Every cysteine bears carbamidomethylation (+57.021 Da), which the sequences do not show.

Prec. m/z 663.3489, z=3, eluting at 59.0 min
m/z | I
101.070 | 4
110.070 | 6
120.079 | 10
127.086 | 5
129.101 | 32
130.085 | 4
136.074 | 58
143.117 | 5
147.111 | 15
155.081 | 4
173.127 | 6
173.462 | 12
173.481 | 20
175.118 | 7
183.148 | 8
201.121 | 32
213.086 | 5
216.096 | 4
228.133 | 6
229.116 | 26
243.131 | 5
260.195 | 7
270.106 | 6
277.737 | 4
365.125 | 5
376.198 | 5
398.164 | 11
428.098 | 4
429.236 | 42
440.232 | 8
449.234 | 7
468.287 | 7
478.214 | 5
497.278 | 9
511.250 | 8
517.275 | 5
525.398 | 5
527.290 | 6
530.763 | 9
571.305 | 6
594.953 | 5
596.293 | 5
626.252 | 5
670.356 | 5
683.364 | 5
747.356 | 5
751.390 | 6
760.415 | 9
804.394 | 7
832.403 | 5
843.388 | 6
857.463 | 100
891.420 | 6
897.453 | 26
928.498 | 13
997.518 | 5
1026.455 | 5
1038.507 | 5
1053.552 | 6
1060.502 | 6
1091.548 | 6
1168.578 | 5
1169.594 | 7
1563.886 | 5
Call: VEVKDPTQYAPGDQISLK
Certainty: 90%
PTMs: none
Chemical formula: C88H142N22O30
Precursor error: -0.7 ppm
Backbone bonds with an ion: 8 of 17
Protein match: Complement C3-like protein (ROHU_021248, A0A498MZG2)
Residues: 469-486
Species: Labeo rohita
Observed mass: 1987.025 Da
Residues the ladder does not order: V1-E2, V3-D5, P6-Q8, G12-S16
Peak assignments: 147.111 y1 +K | 260.195 y2 +L | 760.415 y7 | 857.463 y8 +P | 429.236 y8++ | 928.498 y9 +A | 229.116 b2 +VE | 571.305 b5 +VKD | 897.453 b8 +PTQ | 449.234 b8++ | 530.763 b9++ +Y | 129.101 y1-H2O | 130.085 y1-NH3 | 751.390 b7-H2O | 376.198 b7-H2O++ | 440.232 b8-H2O++ | 201.121 a2 | 127.086 int PG-CO | 155.081 int PG | 213.086 int DP | 270.106 int PGD | 398.164 int PGDQ | 101.070 imm. Q | 136.074 imm. Y

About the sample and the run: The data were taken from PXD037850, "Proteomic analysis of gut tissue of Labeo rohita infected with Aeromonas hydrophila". organism=Labeo rohita. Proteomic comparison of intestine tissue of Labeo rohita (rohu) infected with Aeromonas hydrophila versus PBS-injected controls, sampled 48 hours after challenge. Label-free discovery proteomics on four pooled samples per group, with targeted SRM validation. Sample details: material: intestine tissue; treatment: vehicle (PBS injection); time: 48 hours post infection. Digestion protease: trypsin. Data were collected with HCD fragmentation on Orbitrap Fusion.